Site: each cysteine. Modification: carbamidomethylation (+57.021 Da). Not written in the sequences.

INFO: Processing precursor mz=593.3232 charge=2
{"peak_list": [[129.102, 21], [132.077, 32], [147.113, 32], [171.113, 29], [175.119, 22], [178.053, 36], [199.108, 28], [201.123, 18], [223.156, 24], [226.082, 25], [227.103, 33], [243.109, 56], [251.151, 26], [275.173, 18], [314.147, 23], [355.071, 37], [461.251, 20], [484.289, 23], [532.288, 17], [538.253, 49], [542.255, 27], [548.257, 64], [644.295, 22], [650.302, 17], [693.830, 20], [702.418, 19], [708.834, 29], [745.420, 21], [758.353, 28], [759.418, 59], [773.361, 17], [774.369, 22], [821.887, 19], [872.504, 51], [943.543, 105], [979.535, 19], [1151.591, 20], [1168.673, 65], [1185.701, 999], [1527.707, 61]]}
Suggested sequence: NQALNIAWQK
Confidence in the match: 99%
Not ruled out: n/a
Modifications: none; Molecular formula: C53H84N16O15; Precursor error: +1.4 ppm; Intensity explained: 19%; Cleavages seen: 7 of 9; Source protein: Structural maintenance of chromosomes protein 2 (Smc2, Q8CG48); Species: Mus musculus; Observed mass: 1184.632 Da; Order not shown by the fragments: N1-Q2, N5-I6
Fragment annotation: y1-H2O at 129.102, y1 at 147.113, b2-NH3 at 226.082, b2 at 243.109, y2 at 275.173, b3 at 314.147, y3 at 461.251, y4 at 532.288, y6 at 759.418, y7 at 872.504, y8 at 943.543

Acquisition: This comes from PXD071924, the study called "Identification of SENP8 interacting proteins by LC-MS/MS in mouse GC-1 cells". The sample comes from Mus musculus. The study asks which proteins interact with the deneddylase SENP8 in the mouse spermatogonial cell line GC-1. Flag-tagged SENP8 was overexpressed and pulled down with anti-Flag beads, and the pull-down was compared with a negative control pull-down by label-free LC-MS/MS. Protease for the digest: trypsin. Instrument of acquisition: Orbitrap Fusion Lumos. Processing: isotope clusters collapsed and converted to charge 1; other peaks left as measured.